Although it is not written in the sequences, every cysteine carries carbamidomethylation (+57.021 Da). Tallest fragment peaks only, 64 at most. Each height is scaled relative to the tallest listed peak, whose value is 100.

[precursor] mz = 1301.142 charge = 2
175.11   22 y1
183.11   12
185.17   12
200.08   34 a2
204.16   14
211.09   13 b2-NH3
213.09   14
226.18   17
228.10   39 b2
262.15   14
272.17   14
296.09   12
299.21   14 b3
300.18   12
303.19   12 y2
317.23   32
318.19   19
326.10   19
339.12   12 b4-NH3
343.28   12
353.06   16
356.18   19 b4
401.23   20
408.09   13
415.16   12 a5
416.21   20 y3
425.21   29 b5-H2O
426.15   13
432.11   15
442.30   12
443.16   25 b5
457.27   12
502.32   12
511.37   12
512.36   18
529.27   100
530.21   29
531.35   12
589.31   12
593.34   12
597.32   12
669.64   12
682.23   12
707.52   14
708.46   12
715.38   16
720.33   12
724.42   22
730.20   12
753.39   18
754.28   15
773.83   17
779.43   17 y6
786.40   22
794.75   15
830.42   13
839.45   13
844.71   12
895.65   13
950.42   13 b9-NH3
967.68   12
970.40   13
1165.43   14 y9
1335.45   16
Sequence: NIAGSVYDFVAEGIEEQAEYLKR
Probability: 0.99
Calculated monoisotopic mass: 2600.2758 Da | Matched intensity: 27% | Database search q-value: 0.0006 | Observed mass: 2600.269 Da

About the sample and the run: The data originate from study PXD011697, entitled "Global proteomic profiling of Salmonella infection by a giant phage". This one is from Salmonella phage SPN3US. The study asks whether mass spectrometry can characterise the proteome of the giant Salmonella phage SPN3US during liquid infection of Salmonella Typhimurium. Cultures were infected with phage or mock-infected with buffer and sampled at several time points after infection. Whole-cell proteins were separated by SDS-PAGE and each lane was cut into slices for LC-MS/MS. Sample conditions: material: cells; medium: M9CA medium with glucose. Digestion: trypsin. The experiment used Orbitrap Fusion Lumos as its mass spectrometer. MS2 resolution: low (0.5 m/z tolerance).